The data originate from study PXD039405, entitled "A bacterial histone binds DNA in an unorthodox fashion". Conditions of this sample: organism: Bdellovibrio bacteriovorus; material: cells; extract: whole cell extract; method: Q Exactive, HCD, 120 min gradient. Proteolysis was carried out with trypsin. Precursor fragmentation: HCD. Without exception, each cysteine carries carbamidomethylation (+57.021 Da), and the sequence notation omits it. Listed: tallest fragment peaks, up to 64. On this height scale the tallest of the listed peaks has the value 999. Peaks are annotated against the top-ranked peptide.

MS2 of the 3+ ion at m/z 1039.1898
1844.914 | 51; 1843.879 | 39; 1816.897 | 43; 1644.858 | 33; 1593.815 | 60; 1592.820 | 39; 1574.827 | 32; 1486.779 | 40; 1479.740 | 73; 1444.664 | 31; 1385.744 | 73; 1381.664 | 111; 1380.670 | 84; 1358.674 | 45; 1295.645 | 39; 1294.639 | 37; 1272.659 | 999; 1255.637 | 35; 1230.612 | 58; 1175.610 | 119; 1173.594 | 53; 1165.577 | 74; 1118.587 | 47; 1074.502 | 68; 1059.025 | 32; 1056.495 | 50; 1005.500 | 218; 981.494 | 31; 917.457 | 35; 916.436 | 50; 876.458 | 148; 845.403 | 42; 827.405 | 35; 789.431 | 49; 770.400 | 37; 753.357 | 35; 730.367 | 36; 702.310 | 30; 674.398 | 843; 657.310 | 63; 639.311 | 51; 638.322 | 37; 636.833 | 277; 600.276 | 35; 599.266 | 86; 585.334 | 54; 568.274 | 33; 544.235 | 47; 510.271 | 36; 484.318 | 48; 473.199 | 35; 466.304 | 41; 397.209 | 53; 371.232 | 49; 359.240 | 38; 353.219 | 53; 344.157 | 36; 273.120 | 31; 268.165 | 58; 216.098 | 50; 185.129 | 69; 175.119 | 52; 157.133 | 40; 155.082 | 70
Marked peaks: 175.119 [y_1 +R]; 359.240 [y_3 +AL]; 674.398 [y_6 +PFA]; 789.431 [y_7 +D]; 876.458 [y_8 +S]; 1005.500 [y_9 +E]; 1118.587 [y_10 +I]; 1175.610 [y_11 +G]; 1272.659 [y_12 +P]; 636.833 [y_12++]; 1385.744 [y_13 +L]; 1486.779 [y_14 +T]; 1644.858 [y_16 +AS]; 1816.897 [y_18 +GD]; 1059.025 [y_21++ +N[+0.9840]GK]; 1173.594 [y_24++ +GTA]; 1294.639 [y_26++ +EL]; 1358.674 [y_28++ +GA]; 185.129 [b_2 +LA]; 657.310 [b_7]; 770.400 [b_8 +L]; 1843.879 [b_20]; 1255.637 [y_12-NH3]; 510.271 [b_6-H2O]; 639.311 [b_7-H2O]; 981.494 [b_11-H2O]; 157.133 [a_2]; 155.082 [internal-PG]; 216.098 [internal-SQ]; 268.165 [internal-LPG]; 273.120 [internal-SQG]; 344.157 [internal-ASQG]; 397.209 [internal-PGIE]; 599.266 [internal-PGIESD]
Putative peptide: LASQGAELGTAN[+0.9840]GKGDASTLPGIESDPFAALR
ID confidence: 0.95
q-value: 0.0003 | From protein: Uncharacterized protein (Bd0149, Q6MRD8) | Position in protein: 330-361 | Measured neutral mass: 3114.548 Da | Stretches of unproven order: L1-A2, S3-Q4, G5-A6, G9-A11, N12-K14, G15-D16, A17-S18, P27-A29, A30-L31